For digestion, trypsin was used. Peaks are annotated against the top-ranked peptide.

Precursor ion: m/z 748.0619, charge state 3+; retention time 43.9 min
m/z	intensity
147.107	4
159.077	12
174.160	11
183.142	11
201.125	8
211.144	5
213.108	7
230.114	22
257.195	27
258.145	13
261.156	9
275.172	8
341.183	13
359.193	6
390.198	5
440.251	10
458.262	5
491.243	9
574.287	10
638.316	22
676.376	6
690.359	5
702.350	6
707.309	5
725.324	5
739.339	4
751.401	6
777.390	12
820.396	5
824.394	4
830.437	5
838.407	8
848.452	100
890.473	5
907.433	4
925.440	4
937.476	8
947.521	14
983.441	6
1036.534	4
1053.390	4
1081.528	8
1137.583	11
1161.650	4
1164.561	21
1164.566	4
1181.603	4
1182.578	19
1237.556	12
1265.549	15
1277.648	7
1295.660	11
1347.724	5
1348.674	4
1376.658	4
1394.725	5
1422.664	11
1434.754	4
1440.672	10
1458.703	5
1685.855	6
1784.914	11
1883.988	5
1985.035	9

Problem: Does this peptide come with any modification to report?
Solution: No, nothing to report.

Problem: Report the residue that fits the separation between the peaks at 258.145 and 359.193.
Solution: A gap of 101.048 fits threonine (T), residue mass 101.048.

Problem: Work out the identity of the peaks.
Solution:
| m/z | ion |
|---|---|
| 275.172 | y(2) +QK |
| 390.198 | y(3) +D |
| 491.243 | y(4) +T |
| 638.316 | y(5) +F |
| 751.401 | y(6) +I |
| 848.452 | y(7) +P |
| 947.521 | y(8) +V |
| 1161.650 | y(10) +TI |
| 1347.724 | y(12) +GE |
| 1434.754 | y(13) +S |
| 1685.855 | y(16) +GGH |
| 1784.914 | y(17) +V |
| 1883.988 | y(18) +V |
| 1985.035 | y(19) +T |
| 159.077 | b(2) +SA |
| 258.145 | b(3) +V |
| 359.193 | b(4) +T |
| 458.262 | b(5) +V |
| 1081.528 | b(12) |
| 1182.578 | b(13) +T |
| 1295.660 | b(14) +I |
| 1394.725 | b(15) +V |
| 830.437 | y(7)-H2O |
| 341.183 | b(4)-H2O |
| 440.251 | b(5)-H2O |
| 1164.566 | b(13)-H2O |
| 1277.648 | b(14)-H2O |
| 201.125 | internal VT |
| 211.144 | internal PI |
| 574.287 | internal PIFTD |
| 702.350 | internal PIFTDQ |

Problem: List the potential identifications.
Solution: SAVTVVGGHSGETIVPIFTDQK (prob. 0.99)

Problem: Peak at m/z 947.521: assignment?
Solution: That peak, m/z 947.521, is y(8): the last 8 residues (VPIFTDQK), charge 1+.

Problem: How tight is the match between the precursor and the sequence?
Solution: m/z (calc) = 748.0620; error = -0.1 ppm.

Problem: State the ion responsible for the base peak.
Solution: Ion: y(7). m/z: 848.452. Corresponds to the last 7 residues (PIFTDQK), charge 1+.

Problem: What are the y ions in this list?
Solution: y2, y3, y4, y5, y6, y7, y8, y10, y12, y13, y16, y17, y18 and y19.